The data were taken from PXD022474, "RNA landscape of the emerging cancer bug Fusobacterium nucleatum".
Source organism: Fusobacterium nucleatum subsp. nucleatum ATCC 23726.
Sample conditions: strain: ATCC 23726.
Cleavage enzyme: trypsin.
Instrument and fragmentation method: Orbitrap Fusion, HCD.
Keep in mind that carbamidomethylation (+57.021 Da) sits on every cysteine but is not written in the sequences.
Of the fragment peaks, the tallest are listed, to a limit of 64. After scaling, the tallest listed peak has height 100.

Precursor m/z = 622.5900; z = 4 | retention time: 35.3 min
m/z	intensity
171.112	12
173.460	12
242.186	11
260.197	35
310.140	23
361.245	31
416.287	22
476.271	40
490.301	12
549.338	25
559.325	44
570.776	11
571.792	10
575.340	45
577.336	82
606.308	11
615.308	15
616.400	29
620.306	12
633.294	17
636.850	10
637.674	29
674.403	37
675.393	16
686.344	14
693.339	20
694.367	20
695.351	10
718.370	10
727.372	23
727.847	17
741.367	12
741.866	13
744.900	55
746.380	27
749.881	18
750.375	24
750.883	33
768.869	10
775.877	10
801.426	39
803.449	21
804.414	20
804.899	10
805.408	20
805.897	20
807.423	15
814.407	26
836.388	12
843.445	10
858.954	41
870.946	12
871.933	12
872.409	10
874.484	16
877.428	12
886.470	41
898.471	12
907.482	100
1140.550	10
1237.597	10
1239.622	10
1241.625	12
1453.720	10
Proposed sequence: KITFSPPDITDREIAEVVDTLK (99%)
Modified residues: none; Share of listed intensity explained: 58%; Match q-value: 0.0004; Neutral mass: 2486.331 Da
Assignments:
242.186 b2+
260.197 y2+
310.140 internal PPD
361.245 y3+
476.271 y4+
490.301 b4+
549.338 a5+
559.325 b5-H2O+
575.340 y5+
577.336 b5+
636.850 y11++
637.674 y17+++
674.403 y6+
694.367 y12++
744.900 y13++
750.883 b13++
801.426 y14++
803.449 y7+
807.423 b14++
858.954 y15++
874.484 y8+
886.470 b8+
898.471 b16-H2O++
907.482 b16++